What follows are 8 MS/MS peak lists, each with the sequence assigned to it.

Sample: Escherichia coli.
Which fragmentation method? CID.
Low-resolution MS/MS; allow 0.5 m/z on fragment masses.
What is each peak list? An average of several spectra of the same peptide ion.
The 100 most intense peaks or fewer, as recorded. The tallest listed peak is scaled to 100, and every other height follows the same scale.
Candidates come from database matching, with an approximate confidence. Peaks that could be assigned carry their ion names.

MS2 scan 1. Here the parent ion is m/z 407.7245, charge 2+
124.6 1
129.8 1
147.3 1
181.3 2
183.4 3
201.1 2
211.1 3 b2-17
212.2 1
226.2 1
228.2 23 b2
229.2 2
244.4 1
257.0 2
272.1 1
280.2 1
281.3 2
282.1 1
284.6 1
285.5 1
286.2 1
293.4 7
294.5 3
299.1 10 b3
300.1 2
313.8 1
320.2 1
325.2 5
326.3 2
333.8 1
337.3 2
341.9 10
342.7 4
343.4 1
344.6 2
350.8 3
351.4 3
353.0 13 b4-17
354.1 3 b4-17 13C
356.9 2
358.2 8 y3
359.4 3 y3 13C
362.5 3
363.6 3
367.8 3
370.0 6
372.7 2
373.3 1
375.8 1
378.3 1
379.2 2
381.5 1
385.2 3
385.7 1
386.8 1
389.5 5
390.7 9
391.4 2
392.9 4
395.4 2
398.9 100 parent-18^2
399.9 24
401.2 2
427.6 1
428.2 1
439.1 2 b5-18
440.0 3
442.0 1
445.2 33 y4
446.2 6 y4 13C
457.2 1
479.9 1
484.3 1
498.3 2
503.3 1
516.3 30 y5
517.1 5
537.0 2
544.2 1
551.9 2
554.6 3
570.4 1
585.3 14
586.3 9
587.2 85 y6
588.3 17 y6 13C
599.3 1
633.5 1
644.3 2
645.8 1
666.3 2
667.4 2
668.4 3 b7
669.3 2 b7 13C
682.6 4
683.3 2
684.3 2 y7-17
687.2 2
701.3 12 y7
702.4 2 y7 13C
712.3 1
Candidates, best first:
- INAASPNK	0.99
Mods: none | Elemental formula: C34H59N11O12 | Explained intensity: 62% | Order not shown by the fragments: P6-N7

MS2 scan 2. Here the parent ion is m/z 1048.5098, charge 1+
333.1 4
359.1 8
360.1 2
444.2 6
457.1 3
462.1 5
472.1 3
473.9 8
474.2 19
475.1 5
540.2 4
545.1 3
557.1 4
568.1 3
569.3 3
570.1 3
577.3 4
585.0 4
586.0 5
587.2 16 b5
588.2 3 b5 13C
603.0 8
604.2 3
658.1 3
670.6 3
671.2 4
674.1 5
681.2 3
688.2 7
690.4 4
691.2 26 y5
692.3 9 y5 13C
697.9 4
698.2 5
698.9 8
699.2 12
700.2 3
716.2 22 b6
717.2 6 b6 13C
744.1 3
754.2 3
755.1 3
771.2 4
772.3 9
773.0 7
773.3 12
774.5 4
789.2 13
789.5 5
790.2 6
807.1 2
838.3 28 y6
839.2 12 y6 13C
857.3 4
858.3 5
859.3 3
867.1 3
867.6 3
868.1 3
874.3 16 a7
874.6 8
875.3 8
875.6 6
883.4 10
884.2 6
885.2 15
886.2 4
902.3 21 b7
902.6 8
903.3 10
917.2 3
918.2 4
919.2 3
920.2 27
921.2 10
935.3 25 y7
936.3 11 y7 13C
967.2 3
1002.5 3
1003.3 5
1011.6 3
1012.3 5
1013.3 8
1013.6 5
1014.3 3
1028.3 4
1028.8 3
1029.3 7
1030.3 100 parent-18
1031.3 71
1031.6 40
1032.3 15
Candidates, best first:
- IPFNDEWK	0.99
Mods: none | Elemental formula: C50H69N11O14 | Explained intensity: 35% | Order not shown by the fragments: N4-D5

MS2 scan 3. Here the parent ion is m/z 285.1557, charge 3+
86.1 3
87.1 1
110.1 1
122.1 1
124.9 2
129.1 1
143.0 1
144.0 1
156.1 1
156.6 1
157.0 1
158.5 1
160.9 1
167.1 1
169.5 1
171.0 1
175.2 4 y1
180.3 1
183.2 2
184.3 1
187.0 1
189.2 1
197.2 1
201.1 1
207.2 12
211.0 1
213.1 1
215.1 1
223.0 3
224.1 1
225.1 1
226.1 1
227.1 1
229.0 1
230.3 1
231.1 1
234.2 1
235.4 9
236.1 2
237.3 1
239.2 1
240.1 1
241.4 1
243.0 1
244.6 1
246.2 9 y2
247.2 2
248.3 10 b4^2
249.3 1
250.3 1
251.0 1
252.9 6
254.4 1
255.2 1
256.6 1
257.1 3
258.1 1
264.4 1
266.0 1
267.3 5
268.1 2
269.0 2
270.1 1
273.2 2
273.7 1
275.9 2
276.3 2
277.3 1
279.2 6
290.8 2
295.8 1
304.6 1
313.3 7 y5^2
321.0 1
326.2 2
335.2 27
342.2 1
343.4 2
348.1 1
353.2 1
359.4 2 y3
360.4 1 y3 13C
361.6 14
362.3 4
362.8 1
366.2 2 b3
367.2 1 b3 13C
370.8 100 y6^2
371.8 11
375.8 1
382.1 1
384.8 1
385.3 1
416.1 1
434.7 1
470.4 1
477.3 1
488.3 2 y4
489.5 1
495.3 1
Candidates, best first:
- LDHEIAR	0.99
Mods: none | Elemental formula: C36H60N12O12 | Explained intensity: 45% | Order not shown by the fragments: none

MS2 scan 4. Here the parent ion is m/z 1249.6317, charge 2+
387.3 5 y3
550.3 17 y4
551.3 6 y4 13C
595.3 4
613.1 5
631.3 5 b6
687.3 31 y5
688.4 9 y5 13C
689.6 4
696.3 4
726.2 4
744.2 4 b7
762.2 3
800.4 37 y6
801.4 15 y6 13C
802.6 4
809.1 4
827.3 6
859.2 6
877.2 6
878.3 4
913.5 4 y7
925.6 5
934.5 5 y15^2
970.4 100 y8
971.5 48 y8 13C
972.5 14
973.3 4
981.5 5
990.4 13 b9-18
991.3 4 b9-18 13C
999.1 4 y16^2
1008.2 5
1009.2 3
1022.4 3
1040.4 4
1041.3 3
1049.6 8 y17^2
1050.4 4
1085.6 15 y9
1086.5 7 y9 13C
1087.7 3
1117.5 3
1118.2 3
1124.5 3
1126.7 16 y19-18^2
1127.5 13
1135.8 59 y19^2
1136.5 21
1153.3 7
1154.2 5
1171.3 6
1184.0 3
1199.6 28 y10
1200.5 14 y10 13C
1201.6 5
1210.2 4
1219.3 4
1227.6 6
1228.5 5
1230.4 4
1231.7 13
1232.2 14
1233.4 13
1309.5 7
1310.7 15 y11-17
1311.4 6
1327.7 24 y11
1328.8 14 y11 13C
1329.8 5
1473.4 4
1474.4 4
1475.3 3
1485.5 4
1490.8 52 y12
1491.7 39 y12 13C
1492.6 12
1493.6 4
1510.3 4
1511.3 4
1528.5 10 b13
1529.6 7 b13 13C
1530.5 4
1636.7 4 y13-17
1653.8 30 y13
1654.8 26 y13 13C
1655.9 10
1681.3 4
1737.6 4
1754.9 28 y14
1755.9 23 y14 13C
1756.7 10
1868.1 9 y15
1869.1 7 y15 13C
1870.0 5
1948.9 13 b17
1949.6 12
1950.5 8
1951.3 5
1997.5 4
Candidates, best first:
- IDTATELTYYQNDGILHYVIR	0.99
Mods: none | Elemental formula: C113H172N28O36 | Explained intensity: 68% | Order not shown by the fragments: I1-D2, T3-A4, V19-R21

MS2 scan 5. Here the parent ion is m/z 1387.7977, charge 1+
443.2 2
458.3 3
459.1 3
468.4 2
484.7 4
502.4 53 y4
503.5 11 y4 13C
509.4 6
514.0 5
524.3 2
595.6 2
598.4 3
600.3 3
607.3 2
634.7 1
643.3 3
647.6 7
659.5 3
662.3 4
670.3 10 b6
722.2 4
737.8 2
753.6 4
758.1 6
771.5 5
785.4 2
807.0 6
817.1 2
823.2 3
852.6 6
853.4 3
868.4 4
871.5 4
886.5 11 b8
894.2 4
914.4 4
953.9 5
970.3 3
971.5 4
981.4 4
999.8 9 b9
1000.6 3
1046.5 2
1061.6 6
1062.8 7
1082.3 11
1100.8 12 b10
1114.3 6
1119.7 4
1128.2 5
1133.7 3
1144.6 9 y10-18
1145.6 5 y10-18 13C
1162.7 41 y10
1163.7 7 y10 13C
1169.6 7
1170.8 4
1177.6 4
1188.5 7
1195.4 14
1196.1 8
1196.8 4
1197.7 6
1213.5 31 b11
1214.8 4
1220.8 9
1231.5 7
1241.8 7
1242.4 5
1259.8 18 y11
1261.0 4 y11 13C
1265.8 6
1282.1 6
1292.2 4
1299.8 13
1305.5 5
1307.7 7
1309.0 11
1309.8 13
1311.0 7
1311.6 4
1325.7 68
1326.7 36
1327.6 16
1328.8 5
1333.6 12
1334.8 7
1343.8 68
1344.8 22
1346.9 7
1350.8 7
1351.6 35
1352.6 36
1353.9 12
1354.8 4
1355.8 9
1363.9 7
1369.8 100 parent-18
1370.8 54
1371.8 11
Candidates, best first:
- KPTMLVTDLTLR	0.99
Mods: none | Elemental formula: C61H110N16O18S | Explained intensity: 30% | Order not shown by the fragments: T3-V6, T7-D8

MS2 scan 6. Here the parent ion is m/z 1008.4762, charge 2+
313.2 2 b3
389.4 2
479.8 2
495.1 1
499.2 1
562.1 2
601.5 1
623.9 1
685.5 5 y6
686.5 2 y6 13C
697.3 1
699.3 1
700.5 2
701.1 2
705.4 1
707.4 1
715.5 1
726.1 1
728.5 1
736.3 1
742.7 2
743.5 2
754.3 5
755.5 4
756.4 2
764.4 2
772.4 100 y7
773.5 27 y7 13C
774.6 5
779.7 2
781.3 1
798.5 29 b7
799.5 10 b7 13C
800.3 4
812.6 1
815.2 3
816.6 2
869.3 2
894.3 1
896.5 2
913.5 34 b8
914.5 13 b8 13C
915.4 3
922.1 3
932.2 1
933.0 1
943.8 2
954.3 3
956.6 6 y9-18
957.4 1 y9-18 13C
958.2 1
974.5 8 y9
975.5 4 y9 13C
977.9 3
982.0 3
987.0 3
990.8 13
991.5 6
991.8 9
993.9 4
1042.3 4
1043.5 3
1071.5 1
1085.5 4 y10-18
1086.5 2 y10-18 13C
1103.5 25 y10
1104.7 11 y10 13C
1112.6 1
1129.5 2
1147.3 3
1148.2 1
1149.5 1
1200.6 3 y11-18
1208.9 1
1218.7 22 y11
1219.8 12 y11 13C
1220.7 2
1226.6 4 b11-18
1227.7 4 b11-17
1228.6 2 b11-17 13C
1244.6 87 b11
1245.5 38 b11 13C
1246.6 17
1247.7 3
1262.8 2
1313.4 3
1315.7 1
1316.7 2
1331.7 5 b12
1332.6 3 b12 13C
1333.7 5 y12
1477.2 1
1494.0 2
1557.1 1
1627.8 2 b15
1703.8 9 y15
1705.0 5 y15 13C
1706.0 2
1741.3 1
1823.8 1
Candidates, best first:
- GVRPLC(+57.02)DDESDSPQAITR	0.99
Mods: carbamidomethylation on C6 | Elemental formula: C81H134N26O32S | Explained intensity: 74% | Order not shown by the fragments: G1-R3, P4-C6, S10-D11, P13-A15, I16-R18

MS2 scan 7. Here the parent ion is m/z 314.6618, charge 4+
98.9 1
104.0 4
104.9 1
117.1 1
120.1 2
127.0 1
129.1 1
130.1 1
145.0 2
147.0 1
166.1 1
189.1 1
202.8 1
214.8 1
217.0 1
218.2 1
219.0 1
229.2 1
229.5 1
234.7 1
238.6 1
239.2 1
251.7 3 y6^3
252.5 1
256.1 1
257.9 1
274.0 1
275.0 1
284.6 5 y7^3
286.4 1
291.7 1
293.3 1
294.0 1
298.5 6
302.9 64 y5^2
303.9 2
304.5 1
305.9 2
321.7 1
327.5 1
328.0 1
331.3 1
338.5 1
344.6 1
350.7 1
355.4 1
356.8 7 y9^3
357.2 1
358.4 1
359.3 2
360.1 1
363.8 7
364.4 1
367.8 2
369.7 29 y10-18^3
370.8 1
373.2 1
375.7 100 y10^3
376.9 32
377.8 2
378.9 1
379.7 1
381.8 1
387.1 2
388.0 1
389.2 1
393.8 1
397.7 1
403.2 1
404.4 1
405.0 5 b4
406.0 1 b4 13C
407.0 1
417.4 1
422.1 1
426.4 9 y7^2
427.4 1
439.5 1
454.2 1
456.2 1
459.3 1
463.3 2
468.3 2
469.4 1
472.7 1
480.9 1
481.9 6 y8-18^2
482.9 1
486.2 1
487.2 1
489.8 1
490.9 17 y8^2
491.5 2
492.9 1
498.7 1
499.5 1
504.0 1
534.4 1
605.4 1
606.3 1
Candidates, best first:
- MGSEVFHHLAK	0.99
Mods: none | Elemental formula: C56H86N16O15S | Explained intensity: 68% | Order not shown by the fragments: H7-K11

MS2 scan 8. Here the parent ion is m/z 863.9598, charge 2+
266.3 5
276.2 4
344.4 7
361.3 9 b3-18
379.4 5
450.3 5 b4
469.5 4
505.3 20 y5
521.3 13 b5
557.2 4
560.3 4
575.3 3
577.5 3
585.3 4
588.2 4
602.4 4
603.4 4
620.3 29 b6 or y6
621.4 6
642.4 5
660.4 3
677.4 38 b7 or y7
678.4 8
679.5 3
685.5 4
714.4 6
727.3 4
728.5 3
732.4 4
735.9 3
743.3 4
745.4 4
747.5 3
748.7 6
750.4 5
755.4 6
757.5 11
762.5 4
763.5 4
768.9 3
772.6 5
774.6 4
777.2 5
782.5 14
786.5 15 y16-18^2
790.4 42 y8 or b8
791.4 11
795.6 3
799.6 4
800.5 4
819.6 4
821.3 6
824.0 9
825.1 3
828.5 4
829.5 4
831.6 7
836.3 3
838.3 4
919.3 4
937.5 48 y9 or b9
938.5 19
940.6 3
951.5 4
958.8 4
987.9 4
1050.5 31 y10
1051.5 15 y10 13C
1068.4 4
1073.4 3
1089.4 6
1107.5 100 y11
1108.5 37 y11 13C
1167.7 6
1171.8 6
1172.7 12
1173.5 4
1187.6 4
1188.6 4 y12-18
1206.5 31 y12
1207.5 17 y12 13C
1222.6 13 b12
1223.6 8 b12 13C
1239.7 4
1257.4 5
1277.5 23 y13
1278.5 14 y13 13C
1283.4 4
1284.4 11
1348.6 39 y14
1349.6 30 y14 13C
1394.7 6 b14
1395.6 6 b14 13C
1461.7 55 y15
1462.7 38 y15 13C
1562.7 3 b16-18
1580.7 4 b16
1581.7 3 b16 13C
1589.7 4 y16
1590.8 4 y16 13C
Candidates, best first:
- HQIAAVGLFLGDGDSVK	0.99
Mods: none | Elemental formula: C77H123N21O24 | Explained intensity: 66% | Order not shown by the fragments: L8-D12, G13-D14, S15-V16